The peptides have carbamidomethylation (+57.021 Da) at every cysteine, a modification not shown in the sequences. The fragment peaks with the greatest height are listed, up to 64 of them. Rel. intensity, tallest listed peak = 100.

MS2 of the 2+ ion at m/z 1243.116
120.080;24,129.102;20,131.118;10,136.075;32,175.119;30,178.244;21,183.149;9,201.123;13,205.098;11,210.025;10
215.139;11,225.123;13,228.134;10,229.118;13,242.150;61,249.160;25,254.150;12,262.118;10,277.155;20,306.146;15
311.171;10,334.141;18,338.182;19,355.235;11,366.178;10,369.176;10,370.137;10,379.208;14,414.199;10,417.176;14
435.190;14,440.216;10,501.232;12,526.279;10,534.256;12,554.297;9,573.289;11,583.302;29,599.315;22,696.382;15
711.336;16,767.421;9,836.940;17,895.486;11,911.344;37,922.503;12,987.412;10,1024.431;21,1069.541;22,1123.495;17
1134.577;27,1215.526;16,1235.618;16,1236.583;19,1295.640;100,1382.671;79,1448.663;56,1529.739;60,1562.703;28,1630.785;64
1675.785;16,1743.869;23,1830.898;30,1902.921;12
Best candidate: LQLNDASLTFSPESSQALGFGFR (near certain)
Modifications: none; Monoisotopic mass: 2484.2285 Da; Share of listed intensity explained: 49%; Bond coverage: 16 of 22; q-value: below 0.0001; Protein: Elongation factor 4 (lepA, A0A2D3L8F6); Protein's organism: Prevotella intermedia; Order taken from the database: L1-Q2, N4-A6, P12-E13, G21-F22
Matched peaks:
ion	m/z
Imm-F	120.080
y(1)	175.119
internal SL	201.123
internal GF	205.098
internal LT	215.139
b(2)-NH3	225.123
internal LN	228.134
b(2)	242.150
internal GFG	262.118
b(3)	355.235
y(3)	379.208
internal LNDA	414.199
y(4)	526.279
y(5)	583.302
y(6)	696.382
y(7)	767.421
y(8)	895.486
y(10)	1069.541
y(12)	1295.640
y(13)	1382.671
y(14)	1529.739
y(15)	1630.785
y(16)	1743.869
y(17)	1830.898

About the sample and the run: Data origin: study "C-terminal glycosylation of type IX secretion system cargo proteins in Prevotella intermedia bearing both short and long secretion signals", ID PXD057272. organism=Prevotella intermedia ATCC 25611 = DSM 20706. The sample: strain: ATCC 25611; medium: brain-heart infusion and tryptic soy broth with hemin, vitamin K and cysteine; time: 24 h growth. Enzyme: trypsin. The peptides were measured on Orbitrap Fusion Lumos.